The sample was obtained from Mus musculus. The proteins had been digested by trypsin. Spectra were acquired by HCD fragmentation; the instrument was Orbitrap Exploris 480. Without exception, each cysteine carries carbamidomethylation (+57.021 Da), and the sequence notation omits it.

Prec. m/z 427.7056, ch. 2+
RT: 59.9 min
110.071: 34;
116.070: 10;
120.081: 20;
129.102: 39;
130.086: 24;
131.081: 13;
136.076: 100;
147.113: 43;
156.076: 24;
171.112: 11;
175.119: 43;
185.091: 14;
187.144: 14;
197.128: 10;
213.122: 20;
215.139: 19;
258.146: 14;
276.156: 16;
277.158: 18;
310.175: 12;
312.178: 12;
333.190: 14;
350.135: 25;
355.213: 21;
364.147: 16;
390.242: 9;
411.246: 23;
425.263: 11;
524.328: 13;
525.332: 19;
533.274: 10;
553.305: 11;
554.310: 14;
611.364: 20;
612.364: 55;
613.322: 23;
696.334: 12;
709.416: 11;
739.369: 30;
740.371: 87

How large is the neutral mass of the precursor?
853.397 Da, where the mass equals 2 times (m/z − 1.00728).

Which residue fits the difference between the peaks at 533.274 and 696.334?
The spacing comes out at 163.060. That corresponds to tyrosine (Y), residue mass 163.063.

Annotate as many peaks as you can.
[(147.113, "y1"), (333.190, "y2"), (533.274, "y4"), (696.334, "y5"), (129.102, "y1-H2O"), (130.086, "y1-NH3"), (131.081, "a2"), (364.147, "internal-YEA"), (136.076, "immonium Y")]

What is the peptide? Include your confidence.
ASYEAWK (high, 99%)